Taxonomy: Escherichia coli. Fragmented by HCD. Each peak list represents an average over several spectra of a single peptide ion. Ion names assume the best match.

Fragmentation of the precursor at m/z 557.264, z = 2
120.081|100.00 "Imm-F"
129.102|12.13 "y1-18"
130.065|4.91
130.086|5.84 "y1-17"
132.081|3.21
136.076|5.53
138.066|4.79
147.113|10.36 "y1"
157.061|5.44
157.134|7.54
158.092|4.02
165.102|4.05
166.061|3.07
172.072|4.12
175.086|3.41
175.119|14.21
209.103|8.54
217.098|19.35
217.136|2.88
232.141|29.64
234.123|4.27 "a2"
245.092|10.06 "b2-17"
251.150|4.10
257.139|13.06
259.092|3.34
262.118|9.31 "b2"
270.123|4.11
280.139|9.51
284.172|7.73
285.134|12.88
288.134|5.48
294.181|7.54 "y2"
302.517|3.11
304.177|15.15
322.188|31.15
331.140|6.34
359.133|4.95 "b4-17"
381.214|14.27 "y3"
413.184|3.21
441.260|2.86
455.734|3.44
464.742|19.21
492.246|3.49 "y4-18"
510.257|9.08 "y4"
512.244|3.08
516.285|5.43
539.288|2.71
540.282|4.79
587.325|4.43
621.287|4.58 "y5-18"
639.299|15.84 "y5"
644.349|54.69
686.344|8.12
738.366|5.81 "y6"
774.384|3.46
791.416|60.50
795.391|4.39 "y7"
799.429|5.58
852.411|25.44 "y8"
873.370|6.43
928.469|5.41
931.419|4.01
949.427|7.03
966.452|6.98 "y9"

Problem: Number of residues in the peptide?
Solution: It contains 10 residues.

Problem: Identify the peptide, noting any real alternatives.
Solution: FNGGVEESFK
Probability: 0.99